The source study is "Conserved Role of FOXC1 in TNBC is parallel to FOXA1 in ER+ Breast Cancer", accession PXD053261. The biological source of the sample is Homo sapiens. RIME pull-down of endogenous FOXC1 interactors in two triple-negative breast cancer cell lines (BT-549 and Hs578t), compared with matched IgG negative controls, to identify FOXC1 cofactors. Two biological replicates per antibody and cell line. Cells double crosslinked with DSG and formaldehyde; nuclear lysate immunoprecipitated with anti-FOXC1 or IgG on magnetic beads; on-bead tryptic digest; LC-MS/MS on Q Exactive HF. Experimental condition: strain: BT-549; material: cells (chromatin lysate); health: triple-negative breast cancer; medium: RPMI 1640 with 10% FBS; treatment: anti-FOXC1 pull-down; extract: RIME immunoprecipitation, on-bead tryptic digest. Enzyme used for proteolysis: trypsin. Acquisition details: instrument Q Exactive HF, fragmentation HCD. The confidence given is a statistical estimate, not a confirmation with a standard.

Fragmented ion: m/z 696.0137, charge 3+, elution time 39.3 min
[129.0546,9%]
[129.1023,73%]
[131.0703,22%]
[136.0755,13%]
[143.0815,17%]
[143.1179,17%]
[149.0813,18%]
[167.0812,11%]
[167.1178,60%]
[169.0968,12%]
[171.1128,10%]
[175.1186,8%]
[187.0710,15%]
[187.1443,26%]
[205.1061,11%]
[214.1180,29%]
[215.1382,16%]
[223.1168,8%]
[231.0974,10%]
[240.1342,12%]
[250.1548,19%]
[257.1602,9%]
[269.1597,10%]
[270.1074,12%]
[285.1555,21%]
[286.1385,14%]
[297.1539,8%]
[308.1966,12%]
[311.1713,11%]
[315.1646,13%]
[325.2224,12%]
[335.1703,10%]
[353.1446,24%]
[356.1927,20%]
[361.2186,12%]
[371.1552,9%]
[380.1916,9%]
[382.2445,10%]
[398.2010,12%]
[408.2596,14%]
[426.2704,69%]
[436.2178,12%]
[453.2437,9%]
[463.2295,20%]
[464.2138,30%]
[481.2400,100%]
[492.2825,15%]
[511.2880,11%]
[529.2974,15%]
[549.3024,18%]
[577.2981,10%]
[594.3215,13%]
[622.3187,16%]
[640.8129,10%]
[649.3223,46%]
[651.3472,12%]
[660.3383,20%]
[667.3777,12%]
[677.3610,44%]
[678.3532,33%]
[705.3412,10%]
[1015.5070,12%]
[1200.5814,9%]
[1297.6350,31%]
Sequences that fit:
1) AAAAAAAAGYPGQQQNFHSVR (99%)
Mods: none
Formula: C90H136N30O28
Calculated monoisotopic mass: 2085.0140 Da
Error: +2.5 ppm
Backbone bonds with an ion: 9 of 20
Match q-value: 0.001
From protein: Forkhead box protein C1 (FOXC1, Q12948)
Residues: 488-508
Neutral mass: 2085.019 Da
Peak identities: 136.0755 [Y immonium]; 143.0815 [b2]; 175.1186 [y1]; 214.1180 [b3]; 257.1602 [y2-17]; 285.1555 [b4]; 356.1927 [b5]; 361.2186 [y3]; 640.8129 [y11-17^2]; 649.3223 [y11^2]; 1015.5070 [y8]; 1200.5814 [y10]; 1297.6350 [y11]